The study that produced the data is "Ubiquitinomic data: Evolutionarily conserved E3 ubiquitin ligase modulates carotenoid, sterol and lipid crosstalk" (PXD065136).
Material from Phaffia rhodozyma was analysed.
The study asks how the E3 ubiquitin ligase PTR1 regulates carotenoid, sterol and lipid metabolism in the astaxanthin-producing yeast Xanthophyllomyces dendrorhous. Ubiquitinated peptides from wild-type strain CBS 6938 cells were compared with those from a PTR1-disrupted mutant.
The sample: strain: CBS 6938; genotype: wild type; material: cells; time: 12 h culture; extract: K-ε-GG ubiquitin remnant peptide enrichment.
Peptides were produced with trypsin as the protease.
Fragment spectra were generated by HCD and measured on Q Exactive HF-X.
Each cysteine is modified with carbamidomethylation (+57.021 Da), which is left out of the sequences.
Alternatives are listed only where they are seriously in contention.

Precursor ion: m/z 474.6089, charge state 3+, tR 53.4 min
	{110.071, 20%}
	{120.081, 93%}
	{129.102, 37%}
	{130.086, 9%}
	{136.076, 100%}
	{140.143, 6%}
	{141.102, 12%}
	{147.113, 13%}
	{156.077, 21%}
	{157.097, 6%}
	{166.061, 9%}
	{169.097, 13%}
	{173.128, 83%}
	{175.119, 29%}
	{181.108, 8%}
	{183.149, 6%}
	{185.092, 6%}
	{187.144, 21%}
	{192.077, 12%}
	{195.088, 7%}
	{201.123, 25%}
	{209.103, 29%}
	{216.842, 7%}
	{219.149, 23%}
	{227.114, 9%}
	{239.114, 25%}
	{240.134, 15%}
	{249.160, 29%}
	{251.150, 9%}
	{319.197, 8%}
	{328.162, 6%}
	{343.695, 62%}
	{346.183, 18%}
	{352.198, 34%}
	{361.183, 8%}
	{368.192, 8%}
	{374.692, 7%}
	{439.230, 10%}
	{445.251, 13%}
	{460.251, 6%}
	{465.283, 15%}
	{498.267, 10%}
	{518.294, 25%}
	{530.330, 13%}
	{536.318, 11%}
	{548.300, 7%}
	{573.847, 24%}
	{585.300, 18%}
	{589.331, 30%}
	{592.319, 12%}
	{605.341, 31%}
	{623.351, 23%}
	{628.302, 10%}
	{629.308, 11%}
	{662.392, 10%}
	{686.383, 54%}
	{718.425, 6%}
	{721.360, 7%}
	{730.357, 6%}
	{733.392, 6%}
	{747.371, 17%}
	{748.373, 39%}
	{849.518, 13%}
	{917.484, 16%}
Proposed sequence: THLLASLPAAQATK
Reliability: 99%
Not ruled out: n/a
Error: +0.7 ppm | Explained intensity: 34% | Backbone bonds with an ion: 10 of 13 | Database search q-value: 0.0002 | Organism: Phaffia rhodozyma | Order not fixed by the main ion series: T1-H2, A10-Q11, A12-T13
Marked peaks: 110.071: immonium H, 129.102: y(1)-H2O, 130.086: y(1)-NH3, 147.113: y(1), 239.114: b(2), 240.134: int. PAA, 319.197: y(3), 343.695: y(7)++, 352.198: b(3), 368.192: int. PAAQ, 439.230: int. PAAQA, 465.283: b(4), 518.294: y(5), 536.318: b(5), 589.331: y(6), 605.341: b(6)-H2O, 623.351: b(6), 686.383: y(7), 718.425: b(7)-H2O